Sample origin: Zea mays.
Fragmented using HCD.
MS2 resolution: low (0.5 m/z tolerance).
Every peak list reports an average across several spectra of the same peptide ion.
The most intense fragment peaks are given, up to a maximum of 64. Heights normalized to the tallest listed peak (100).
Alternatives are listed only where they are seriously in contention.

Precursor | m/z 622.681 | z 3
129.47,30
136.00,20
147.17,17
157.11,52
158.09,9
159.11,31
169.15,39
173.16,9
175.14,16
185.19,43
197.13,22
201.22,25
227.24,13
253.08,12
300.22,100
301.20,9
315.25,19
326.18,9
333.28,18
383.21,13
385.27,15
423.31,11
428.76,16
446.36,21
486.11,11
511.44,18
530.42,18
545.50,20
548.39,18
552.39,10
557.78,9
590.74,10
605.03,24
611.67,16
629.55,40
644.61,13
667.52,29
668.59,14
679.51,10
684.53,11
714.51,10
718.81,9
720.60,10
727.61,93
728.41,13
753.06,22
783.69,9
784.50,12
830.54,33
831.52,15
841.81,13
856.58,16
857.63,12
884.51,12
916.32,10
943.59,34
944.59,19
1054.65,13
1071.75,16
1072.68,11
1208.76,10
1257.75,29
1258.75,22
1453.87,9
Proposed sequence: LADLPVWQLYHGNLVK
Match probability: 0.99
Molecular formula: C89H136N22O22
Share of listed intensity explained: 53%
Bonds covered: 10 of 15
Residues the ladder does not order: L1-A2, P5-V6, G12-V15
What each peak is: 147.17 y1; 530.42 y5; 667.52 y6; 830.54 y7; 943.59 y8; 1071.75 y9; 1257.75 y10; 629.55 y10++; 1453.87 y12; 727.61 y12++; 841.81 y14++; 185.19 b2; 300.22 b3; 1054.65 y9-NH3; 157.11 a2; 385.27 a4; 136.00 imm(Y); 159.11 imm(W); 668.59 y6 isotope; 831.52 y7 isotope; 944.59 y8 isotope; 1072.68 y9 isotope; 1258.75 y10 isotope